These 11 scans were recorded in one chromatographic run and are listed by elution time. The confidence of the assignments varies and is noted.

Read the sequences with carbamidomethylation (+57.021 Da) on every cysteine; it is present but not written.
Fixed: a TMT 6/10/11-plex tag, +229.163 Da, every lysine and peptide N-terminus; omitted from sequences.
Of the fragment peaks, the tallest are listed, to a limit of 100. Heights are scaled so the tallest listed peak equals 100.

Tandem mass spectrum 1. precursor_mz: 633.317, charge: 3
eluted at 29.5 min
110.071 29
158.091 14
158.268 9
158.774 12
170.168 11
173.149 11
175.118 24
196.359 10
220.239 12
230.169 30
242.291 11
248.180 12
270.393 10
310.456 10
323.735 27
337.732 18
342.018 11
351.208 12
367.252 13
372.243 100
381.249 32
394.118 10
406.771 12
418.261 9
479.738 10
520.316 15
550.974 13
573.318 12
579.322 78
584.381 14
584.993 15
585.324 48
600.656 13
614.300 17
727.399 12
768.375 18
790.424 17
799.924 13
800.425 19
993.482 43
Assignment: unidentified

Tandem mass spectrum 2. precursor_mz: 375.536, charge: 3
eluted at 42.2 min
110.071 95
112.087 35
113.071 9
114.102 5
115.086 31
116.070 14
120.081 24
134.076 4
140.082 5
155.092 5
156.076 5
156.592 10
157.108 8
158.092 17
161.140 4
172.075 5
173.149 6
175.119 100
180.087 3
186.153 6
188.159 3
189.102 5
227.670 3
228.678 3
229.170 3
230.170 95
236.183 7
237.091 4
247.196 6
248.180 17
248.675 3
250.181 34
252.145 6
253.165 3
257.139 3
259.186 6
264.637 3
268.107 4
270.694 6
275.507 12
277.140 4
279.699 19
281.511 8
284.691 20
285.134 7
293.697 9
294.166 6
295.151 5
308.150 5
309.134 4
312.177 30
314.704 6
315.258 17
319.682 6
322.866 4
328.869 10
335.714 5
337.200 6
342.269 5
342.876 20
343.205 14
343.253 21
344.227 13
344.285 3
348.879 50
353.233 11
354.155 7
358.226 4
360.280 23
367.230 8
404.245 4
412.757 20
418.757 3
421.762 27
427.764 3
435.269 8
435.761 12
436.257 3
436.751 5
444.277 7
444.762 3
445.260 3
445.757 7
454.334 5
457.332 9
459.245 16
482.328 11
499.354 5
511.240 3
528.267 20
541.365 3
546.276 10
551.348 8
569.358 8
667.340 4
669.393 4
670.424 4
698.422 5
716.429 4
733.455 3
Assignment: no reliable match

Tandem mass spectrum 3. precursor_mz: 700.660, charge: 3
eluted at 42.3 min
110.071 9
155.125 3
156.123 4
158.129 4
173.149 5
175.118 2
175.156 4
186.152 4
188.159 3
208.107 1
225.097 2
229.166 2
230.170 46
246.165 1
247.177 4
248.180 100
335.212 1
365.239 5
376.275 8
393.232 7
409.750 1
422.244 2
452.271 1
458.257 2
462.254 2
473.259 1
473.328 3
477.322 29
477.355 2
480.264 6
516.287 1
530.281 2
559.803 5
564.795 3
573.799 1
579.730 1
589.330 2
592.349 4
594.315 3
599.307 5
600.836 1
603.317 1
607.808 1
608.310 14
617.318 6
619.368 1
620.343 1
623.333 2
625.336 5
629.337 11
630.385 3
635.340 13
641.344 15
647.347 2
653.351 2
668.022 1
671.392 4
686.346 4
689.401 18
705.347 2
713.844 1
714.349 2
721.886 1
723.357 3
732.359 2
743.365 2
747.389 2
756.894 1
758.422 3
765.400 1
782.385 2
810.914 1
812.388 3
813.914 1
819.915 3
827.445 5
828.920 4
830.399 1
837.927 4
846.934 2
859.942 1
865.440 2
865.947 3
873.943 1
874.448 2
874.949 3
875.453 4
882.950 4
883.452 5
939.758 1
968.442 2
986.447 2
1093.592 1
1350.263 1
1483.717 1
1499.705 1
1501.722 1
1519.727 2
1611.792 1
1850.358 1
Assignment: no peptide assigned

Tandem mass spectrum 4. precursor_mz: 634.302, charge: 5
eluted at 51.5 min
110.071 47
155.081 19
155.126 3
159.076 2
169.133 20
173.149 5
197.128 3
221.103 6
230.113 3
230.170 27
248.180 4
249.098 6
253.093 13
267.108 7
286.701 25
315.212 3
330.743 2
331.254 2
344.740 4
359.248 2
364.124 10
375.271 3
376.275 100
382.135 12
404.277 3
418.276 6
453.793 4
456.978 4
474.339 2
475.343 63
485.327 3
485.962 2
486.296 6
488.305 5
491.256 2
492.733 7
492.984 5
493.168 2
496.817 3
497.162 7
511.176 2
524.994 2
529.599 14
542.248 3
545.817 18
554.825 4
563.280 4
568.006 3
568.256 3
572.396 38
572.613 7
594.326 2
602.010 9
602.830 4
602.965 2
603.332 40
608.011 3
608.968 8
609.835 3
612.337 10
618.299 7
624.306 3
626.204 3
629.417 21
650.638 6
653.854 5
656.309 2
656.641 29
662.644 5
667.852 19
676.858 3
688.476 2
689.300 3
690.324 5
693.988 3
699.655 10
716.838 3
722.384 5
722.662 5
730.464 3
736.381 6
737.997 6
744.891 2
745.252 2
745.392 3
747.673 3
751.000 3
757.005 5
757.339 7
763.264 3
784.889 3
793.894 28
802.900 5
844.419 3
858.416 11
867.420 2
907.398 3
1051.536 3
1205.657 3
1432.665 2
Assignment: no reliable match

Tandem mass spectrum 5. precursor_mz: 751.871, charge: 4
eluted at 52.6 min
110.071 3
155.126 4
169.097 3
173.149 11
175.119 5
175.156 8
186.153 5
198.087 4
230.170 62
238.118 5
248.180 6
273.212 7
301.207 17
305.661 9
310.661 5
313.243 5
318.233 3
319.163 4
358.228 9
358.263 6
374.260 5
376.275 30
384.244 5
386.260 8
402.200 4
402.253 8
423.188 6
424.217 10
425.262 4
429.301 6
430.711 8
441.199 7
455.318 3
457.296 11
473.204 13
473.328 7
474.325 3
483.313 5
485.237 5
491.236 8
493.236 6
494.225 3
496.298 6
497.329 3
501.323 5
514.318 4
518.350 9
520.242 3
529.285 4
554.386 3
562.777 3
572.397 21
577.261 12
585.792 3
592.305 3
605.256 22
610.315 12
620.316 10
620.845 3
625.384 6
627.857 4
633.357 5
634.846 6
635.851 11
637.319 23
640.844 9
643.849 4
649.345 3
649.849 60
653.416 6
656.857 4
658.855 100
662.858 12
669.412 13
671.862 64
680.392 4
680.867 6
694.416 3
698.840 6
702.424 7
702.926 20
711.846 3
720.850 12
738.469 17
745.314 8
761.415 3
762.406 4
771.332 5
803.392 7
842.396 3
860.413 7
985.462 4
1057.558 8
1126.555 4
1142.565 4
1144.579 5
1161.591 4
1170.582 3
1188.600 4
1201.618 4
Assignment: unidentified

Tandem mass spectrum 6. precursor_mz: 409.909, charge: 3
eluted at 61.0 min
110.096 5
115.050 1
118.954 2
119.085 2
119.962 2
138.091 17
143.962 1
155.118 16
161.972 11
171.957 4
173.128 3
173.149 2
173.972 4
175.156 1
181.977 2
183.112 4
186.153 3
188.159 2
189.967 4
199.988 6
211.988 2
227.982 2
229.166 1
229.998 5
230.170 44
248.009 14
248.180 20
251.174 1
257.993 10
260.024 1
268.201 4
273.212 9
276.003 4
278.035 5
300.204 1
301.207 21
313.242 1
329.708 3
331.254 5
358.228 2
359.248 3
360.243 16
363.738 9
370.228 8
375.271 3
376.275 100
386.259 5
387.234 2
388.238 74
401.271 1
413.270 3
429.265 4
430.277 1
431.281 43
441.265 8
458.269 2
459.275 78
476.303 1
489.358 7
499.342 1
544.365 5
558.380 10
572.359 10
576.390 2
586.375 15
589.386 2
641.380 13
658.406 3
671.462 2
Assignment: ASAIS[+79.9663]IK 90%
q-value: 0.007
From protein: PEST proteolytic signal-containing nuclear protein (PCNP, Q8WW12)
Position in protein: 83-89
Stretches of unproven order: none
Assigned peaks:
230.17 → tag ion
273.21 → a1
301.21 → b1
359.25 → y1-NH3
360.24 → a2
370.23 → b2-H2O
376.28 → y1
388.24 → b2
431.28 → a3
441.27 → b3-H2O
459.28 → b3
489.36 → y2
544.37 → a4
558.38 → y3-H3PO4
572.36 → b4
641.38 → b5-H3PO4
671.46 → y4-H3PO4

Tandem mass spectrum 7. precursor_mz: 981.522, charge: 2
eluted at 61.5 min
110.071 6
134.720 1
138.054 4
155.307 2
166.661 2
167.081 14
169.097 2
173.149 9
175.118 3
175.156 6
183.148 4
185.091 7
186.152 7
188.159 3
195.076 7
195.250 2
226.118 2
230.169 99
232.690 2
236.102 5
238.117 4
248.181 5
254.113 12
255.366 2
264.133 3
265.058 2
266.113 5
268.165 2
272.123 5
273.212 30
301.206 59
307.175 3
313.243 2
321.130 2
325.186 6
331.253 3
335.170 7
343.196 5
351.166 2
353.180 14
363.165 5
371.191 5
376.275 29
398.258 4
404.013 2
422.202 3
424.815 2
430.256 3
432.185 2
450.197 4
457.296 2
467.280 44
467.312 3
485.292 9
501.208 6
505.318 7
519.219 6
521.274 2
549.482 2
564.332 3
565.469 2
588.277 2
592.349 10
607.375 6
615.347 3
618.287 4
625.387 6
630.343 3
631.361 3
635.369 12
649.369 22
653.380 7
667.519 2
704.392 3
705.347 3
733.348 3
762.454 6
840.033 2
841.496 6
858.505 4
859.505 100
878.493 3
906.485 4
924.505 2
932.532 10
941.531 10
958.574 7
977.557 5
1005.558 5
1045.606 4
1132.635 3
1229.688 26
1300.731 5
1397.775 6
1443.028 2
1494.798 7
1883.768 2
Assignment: unidentified

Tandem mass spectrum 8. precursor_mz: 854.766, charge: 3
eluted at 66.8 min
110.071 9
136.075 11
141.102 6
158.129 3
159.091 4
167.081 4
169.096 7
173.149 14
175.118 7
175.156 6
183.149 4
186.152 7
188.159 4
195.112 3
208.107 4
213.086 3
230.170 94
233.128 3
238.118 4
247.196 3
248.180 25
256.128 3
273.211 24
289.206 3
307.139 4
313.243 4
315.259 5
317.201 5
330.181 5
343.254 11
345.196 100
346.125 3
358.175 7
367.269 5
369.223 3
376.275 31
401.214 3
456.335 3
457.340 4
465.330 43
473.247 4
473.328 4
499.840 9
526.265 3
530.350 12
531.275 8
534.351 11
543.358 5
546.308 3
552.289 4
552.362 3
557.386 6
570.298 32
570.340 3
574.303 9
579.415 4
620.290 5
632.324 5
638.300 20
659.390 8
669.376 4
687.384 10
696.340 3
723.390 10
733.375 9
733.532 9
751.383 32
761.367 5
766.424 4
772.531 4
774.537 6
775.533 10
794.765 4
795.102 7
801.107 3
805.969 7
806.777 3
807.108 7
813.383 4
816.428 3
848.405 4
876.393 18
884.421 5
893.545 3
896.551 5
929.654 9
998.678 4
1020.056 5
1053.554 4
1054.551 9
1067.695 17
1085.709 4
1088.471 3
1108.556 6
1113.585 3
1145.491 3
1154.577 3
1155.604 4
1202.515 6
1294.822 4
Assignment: unidentified

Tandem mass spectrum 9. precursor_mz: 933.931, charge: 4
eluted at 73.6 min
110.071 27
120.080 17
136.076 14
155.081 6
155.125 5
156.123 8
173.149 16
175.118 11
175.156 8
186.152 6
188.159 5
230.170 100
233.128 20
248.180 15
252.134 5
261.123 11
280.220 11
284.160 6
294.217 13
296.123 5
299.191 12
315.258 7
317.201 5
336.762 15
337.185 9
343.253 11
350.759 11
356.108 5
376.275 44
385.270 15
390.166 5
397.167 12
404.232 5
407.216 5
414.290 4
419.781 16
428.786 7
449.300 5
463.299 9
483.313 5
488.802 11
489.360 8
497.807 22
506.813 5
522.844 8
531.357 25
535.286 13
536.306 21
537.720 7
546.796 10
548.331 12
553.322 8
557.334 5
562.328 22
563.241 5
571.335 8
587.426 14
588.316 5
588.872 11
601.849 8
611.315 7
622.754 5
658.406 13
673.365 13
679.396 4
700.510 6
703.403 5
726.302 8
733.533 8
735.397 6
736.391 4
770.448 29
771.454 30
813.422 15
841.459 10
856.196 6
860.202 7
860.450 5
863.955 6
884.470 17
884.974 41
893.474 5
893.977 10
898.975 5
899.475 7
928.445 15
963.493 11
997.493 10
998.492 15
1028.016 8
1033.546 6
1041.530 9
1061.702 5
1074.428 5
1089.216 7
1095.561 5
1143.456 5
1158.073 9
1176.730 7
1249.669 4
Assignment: not identified

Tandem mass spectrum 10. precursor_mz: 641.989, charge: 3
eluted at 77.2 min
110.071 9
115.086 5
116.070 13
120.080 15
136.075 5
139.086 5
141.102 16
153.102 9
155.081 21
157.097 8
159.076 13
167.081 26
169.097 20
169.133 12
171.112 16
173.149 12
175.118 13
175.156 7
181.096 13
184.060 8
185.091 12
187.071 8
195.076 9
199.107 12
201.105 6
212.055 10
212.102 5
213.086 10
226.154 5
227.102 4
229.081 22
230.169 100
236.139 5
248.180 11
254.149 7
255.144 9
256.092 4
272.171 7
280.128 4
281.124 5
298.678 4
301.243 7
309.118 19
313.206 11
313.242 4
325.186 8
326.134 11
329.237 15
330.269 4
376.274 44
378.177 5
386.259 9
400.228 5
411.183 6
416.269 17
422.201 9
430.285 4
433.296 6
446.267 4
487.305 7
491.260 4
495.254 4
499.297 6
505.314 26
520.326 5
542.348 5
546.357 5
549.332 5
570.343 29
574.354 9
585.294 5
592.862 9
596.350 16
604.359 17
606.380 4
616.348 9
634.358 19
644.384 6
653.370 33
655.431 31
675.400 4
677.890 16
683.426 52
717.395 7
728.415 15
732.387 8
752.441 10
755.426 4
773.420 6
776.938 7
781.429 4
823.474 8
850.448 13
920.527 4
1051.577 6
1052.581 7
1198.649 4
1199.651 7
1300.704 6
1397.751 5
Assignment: no peptide assigned

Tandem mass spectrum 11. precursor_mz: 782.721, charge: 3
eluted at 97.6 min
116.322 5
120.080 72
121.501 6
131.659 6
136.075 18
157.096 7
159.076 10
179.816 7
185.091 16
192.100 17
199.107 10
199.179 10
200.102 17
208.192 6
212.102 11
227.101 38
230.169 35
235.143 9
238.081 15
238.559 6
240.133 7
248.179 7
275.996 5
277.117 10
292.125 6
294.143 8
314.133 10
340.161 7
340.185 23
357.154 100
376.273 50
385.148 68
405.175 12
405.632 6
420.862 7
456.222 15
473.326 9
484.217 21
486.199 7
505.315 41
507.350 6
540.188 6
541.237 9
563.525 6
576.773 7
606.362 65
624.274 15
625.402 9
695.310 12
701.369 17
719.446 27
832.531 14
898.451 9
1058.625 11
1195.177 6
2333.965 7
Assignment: unknown

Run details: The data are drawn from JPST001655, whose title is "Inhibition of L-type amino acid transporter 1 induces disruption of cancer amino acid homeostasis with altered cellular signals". Sample species: Homo sapiens. The sample: material: biliary tract cancer cells; strain: KKU-100; time: 15 min; extract: Fe(III)-IMAC phosphopeptide enrichment. Proteolytic enzyme: trypsin. The mass spectrometer used for acquisition was Q Exactive.